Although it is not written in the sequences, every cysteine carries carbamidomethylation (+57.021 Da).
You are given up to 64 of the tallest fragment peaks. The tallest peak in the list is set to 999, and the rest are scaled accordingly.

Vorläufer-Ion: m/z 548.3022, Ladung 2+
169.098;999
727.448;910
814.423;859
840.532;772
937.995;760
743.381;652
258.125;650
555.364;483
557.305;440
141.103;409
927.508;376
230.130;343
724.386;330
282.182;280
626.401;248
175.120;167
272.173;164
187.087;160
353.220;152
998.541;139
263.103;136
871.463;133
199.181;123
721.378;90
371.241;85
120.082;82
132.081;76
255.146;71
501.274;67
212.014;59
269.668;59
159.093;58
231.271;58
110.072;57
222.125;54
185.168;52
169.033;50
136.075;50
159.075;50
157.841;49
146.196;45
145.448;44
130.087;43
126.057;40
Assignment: PAIAWGEVPR - 99%
Elemental formula: C51H78N14O13; Precursor mass error: +2.3 ppm; Share of listed intensity explained: 53%; Bonds covered: 8 of 9; Species: Homo sapiens; Observed mass: 1094.590 Da
Assignments: a2 at 141.103, immonium W at 159.093, b2 at 169.098, y1 at 175.120, internal-AW-CO at 230.130, y2-NH3 at 255.146, internal-AW at 258.125, y2 at 272.173, b3 at 282.182, b4 at 353.220, y3 at 371.241, y5 at 557.305, y6 at 743.381, y7 at 814.423, y8 at 927.508, y9 at 998.541

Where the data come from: Material from Homo sapiens was analysed. Fragmentation was carried out by HCD.